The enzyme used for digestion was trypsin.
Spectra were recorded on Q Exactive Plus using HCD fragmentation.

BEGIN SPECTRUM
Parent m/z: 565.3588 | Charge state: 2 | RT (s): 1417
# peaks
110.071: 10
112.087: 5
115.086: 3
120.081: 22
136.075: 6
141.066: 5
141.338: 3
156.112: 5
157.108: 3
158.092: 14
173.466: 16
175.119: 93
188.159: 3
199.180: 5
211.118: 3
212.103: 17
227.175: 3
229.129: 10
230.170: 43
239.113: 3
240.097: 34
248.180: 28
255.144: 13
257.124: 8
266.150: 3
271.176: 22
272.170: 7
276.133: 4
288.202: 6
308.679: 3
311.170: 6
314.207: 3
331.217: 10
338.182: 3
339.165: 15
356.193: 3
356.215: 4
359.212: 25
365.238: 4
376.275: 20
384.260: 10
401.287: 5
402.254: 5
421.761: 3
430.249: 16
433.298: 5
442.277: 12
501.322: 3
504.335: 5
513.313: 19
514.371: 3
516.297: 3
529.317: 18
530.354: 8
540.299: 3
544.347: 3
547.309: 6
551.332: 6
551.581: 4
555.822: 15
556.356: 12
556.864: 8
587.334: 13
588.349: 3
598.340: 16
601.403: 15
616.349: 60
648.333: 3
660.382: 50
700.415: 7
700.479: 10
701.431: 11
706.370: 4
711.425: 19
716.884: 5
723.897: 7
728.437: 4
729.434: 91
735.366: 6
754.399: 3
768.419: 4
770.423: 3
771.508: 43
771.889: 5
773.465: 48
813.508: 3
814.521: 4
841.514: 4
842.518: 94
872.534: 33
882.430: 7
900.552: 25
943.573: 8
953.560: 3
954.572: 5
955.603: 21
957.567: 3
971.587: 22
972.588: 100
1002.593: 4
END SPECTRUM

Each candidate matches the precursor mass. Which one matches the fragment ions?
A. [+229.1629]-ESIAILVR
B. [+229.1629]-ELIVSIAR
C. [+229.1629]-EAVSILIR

[+229.1629]-EAVSILIR, choice C.

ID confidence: high
Ion assignments:
- y1, 175.119
- y2, 288.202
- y3, 401.287
- y4, 514.371
- y5, 601.403
- y7, 771.508
- b1, 359.212
- b2, 430.249
- b3, 529.317
- b4, 616.349
- b5, 729.434
- b6, 842.518
- b7, 955.603
- y1-18, 157.108
- y1-17, 158.092
- y2-17, 271.176
- y3-17, 384.260
- b4-18, 598.340
- b5-18, 711.425
- a1, 331.217
- a2, 402.254
- a3, 501.322
- a6, 814.521
- p-18^2, 556.356
- IL-28 internal, 199.180
- IL internal, 227.175
- SIL internal, 314.207
- immonium R-17, 112.087
- intact tag, 230.170